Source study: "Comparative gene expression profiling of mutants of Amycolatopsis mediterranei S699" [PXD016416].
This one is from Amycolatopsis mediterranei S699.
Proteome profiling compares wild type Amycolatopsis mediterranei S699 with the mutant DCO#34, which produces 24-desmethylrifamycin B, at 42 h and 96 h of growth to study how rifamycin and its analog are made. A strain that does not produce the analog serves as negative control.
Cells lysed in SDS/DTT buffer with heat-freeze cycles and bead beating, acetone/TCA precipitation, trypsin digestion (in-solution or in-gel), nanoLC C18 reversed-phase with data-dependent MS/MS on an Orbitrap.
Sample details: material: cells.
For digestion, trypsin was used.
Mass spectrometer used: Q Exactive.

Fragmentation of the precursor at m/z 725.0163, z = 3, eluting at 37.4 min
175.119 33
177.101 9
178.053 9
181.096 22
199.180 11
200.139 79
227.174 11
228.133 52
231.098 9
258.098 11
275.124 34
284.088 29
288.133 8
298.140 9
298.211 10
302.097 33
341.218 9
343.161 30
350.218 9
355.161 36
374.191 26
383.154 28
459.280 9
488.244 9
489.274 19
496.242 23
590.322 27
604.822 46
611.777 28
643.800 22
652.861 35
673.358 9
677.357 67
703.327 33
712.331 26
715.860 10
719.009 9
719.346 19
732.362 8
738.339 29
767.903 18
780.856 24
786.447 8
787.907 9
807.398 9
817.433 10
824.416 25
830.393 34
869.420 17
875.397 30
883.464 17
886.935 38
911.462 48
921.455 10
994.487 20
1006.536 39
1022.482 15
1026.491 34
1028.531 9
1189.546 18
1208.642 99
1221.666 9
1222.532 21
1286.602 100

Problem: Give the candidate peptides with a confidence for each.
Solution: EGDVLVHHPYDSFSTSVQR - secure

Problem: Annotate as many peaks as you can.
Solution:
175.119  y1
489.274  y4
590.322  y5
677.357  y6
824.416  y7
911.462  y8
1026.491  y9
1189.546  y10
1286.602  y11
643.800  y11^2
712.331  y12^2
780.856  y13^2
830.393  y14^2
886.935  y15^2
1022.482  y18^2
302.097  b3
807.398  y7-17
703.327  y12-18^2
284.088  b3-18
383.154  b4-18
496.242  b5-18
732.362  b7-18
869.420  b8-18
719.009  prec-18^3
719.346  prec-17^3
200.139  VQ-28 internal
228.133  VQ internal
275.124  HH internal
350.218  LVH internal
374.191  VHH internal

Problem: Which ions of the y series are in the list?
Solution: y1, y4, y5, y6, y7, y8, y9, y10, y11, y12, y13, y14, y15 and y18.

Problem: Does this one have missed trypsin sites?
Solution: No.